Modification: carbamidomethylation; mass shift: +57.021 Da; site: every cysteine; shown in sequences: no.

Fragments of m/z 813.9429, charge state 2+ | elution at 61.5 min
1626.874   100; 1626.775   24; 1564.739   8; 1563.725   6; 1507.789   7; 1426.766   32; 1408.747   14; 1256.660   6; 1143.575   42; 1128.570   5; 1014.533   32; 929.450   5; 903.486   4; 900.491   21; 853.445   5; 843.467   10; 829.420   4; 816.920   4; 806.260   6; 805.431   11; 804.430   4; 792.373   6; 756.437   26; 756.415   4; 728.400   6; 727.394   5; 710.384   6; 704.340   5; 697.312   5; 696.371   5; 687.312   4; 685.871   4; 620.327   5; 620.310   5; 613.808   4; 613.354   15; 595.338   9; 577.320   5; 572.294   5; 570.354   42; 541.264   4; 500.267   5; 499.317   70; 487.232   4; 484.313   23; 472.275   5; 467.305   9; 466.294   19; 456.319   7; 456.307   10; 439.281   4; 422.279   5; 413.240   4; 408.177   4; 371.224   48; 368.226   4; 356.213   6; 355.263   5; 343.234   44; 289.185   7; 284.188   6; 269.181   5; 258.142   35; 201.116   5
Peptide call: TVGLIENGSWAPLAAK
ID confidence: 70%
Next best: TVGIIENGSWAPLAAK (25%)
These differ only by I and L, which have the same mass.
Ion assignments for the first candidate:
ion	m/z
b3	258.14
y3	289.19
a4	343.23
b4	371.22
y8-H2O²⁺	413.24
a5	456.32
b5-H2O	466.29
b5	484.31
y5	499.32
y6	570.35
y11²⁺	572.29
b6-H2O	595.34
b6	613.35
y12-NH3²⁺	620.33
b7	727.39
y7	756.44
p-NH3²⁺	805.43
y8	843.47
b9-H2O	853.45
y9	900.49
y10	1014.53
b11	1128.57
y11	1143.58
y12	1256.66
y14-H2O	1408.75
y14	1426.77
p	1626.87

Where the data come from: Cleavage enzyme: trypsin.